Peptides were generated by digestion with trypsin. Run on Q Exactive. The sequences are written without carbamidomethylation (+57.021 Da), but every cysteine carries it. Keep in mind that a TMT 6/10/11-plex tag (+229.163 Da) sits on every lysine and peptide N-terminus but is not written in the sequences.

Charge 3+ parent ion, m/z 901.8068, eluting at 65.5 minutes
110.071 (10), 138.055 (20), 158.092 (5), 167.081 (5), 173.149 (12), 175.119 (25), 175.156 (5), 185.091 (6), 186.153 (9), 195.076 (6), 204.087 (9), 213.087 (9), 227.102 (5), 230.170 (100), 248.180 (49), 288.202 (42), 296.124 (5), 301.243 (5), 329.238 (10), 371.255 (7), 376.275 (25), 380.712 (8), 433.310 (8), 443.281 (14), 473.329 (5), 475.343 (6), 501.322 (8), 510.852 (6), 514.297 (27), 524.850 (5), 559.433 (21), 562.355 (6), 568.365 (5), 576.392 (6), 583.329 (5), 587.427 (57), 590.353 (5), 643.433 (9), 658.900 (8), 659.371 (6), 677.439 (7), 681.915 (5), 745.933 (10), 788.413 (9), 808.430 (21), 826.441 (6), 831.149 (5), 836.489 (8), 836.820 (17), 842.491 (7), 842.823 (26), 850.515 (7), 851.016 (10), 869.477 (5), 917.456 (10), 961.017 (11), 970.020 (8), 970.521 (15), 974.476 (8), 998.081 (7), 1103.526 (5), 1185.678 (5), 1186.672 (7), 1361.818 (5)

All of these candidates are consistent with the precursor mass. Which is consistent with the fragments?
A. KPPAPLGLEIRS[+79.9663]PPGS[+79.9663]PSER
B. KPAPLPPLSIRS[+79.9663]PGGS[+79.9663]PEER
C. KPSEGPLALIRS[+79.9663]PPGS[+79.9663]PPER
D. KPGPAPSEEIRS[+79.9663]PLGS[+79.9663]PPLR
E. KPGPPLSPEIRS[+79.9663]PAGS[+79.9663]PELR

KPGPPLSPEIRS[+79.9663]PAGS[+79.9663]PELR, labeled E.

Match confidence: confident, 98%
Peak annotations:
  158.092 y1-NH3
  175.119 y1
  230.170 cleaved tag
  288.202 y2
  371.255 b3 2+
  514.297 y4
  524.850 b6 2+
  559.433 a1
  568.365 b7 2+
  587.427 b1
  808.430 y8-H3PO4
  850.515 b12-H3PO4 2+
  851.016 b12-H3PO4 2+ iso1
  1361.818 b9